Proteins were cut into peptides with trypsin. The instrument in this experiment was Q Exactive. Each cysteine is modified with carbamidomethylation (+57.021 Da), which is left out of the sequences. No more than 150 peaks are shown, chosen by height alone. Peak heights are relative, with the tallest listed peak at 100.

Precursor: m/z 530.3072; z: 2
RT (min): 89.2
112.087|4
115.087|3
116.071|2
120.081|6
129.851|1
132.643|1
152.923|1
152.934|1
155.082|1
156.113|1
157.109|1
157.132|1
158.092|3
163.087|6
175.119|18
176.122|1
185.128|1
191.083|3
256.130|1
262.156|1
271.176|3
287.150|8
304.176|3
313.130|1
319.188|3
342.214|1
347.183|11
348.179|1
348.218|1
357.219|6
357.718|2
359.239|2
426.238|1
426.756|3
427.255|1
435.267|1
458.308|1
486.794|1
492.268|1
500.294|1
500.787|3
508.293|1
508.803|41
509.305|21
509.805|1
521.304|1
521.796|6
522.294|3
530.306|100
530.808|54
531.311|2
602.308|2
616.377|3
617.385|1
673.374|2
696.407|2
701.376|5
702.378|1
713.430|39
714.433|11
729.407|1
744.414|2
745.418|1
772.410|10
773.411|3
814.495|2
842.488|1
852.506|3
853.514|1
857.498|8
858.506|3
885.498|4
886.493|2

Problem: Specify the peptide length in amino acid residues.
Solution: 9 amino acid residues.

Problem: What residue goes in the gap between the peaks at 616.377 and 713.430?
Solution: Delta = 97.053; match: proline (P) (residue mass 97.053).

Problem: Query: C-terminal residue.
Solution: Residue: arginine (R).

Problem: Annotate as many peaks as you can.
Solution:
| m/z | ion |
|---|---|
| 175.119 | y1 +R |
| 359.239 | y3 +AL |
| 458.308 | y4 +V |
| 616.377 | y6 +GT |
| 713.430 | y7 +P |
| 357.219 | y7^2 |
| 435.267 | y8^2 +R |
| 191.083 | b1 +(carb)-F |
| 347.183 | b2 +R |
| 602.308 | b5 +PGT |
| 701.376 | b6 +V |
| 772.410 | b7 +A |
| 885.498 | b8 +L |
| 157.109 | y1-H2O |
| 158.092 | y1-NH3 |
| 271.176 | y2-NH3 |
| 342.214 | y3-NH3 |
| 696.407 | y7-NH3 |
| 348.218 | y7-H2O^2 |
| 852.506 | y8-NH3 |
| 426.756 | y8-NH3^2 |
| 163.087 | a1 |
| 319.188 | a2 |
| 673.374 | a6 |
| 744.414 | a7 |
| 857.498 | a8 |
| 521.304 | prec-H2O^2 |
| 521.796 | prec-NH3^2 |
| 530.306 | prec^2 |
| 155.082 | internal PG |
| 157.132 | internal AL-CO |
| 185.128 | internal AL |
| 256.130 | internal PGT |
| 426.238 | internal PGTVA |
| 112.087 | immonium R-NH3 |
| 120.081 | immonium F |
| 176.122 | y1 13C |
| 357.718 | y7^2 13C |
| 427.255 | y8-NH3^2 13C |
| 522.294 | prec-NH3^2 13C |
| 530.808 | prec^2 13C |
| 531.311 | prec^2 13C2 |
| 617.385 | y6 13C |
| 702.378 | b6 13C |
| 714.433 | y7 13C |
| 745.418 | a7 13C |
| 773.411 | b7 13C |
| 853.514 | y8-NH3 13C |
| 858.506 | a8 13C |

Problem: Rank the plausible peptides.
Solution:
* (carb)-FRPGTVALR	85%

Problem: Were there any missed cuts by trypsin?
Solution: No, none.